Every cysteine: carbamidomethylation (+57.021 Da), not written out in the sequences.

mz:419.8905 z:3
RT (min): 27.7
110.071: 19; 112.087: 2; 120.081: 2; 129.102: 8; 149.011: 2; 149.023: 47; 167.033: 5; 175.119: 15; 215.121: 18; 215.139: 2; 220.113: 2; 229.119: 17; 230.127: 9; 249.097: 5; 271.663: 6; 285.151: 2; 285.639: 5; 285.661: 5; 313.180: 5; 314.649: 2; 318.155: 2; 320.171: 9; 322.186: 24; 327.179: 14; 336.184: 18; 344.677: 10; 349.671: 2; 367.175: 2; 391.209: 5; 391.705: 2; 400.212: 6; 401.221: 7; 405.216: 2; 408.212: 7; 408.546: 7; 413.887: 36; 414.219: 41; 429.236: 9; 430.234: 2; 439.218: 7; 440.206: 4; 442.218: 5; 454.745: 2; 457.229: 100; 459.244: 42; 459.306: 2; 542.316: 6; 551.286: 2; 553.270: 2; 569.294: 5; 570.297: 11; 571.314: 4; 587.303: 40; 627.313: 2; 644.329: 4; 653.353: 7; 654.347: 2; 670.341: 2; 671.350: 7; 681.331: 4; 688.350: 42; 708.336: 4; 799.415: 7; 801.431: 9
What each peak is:
175.12: y1 +R
322.19: y2 +F
459.24: y3 +H
230.13: y3 2+
587.30: y4 +Q
688.35: y5 +T
344.68: y5 2+
801.43: y6 +L
401.22: y6 2+
551.29: y8 2+ +YH
320.17: b2 +RY
457.23: b3 +H
229.12: b3 2+
285.66: b4 2+ +L
336.18: b5 2+ +T
799.42: b6 +Q
400.21: b6 2+
442.22: y3-NH3
569.29: y4-H2O
285.64: y4-NH3 2+
670.34: y5-H2O
439.22: b3-H2O
440.21: b3-NH3
220.11: b3-H2O 2+
653.35: b5-H2O
327.18: b5-H2O 2+
391.21: b6-H2O 2+
391.71: b6-NH3 2+
429.24: a3
413.89: prec-H2O 3+
414.22: prec-NH3 3+
215.14: int(LT)
110.07: imm. H
112.09: imm. R-NH3
120.08: imm. F
ID: RYHLTQHFR (99%)
Elemental formula: C57H84N20O13
Theoretical neutral mass: 1256.6527 Da
Error: -2.4 ppm
Share of listed intensity explained: 75%
Bond coverage: 8 of 8
Source protein: Zinc finger protein 546 (ZNF546, Q86UE3)
Species: Homo sapiens

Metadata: This one is from Homo sapiens. For digestion, trypsin was used. Ions fragmented via HCD.